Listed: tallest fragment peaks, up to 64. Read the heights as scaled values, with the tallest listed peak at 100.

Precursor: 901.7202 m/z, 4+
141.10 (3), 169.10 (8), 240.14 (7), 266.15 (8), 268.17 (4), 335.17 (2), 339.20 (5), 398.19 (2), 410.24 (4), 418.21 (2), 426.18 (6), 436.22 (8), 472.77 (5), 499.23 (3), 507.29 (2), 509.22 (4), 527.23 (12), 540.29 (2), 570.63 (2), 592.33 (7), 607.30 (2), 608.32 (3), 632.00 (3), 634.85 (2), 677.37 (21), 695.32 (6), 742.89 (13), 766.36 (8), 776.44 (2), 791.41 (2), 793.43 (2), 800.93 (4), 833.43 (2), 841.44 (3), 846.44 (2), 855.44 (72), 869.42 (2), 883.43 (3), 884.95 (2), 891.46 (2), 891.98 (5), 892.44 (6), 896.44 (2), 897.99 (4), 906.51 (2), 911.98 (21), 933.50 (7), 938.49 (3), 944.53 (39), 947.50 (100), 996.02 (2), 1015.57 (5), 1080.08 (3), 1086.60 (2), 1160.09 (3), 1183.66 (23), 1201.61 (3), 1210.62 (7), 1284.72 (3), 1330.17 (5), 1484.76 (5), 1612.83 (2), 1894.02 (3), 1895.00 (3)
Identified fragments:
- b20++, 947.50
- b18++, 855.44
- y10, 944.53
- y13, 1183.66
- b19++, 911.98
- y7, 677.37
- b16++, 742.89
- internal PPAC(+57.02)T, 527.23
- internal AP, 169.10
- internal APP, 266.15
- b25++, 1210.62
- internal PAA, 240.14
- y13++, 592.33
- internal PPAC(+57.02), 426.18
- b16, 1484.76
- y10++, 472.77
- b28++, 1330.17
- y11, 1015.57
- internal LGP, 268.17
- internal PQLA, 410.24
- b19+++, 608.32
- b23++, 1080.08
- y14, 1284.72
- internal AP-CO, 141.10
- b20-H2O++, 938.49
- b24++, 1160.09
- b20+++, 632.00
- b25-H2O++, 1201.61
- b18-H2O++, 846.44
- internal PQLAP, 507.29
- b10, 906.51
- b17++, 791.41
- b9, 793.43
- y8, 776.44
- b21++, 996.02
- b6, 540.29
- y17, 1612.83
- b14++, 634.85
- b18+++, 570.63
- y12, 1086.60
Candidate sequences: {"ARGAPSPGVLGPHASEPQLAPPAC(+57.02)TPAAPAVPGPPGPR with an M+1 precursor": "90%"}
PTMs: carbamidomethylation on C24
Share of listed intensity explained: 83%
Bond coverage: 18 of 37
Protein's organism: Homo sapiens
Order taken from the database: A1-S6, P7-V9, G11-A14, S15-E16, P22-A23, P29-A30, P32-R38

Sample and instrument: The sample derives from Homo sapiens. The sample: material: cultured breast cancer cells. enzyme=trypsin. Spectra were acquired by HCD fragmentation.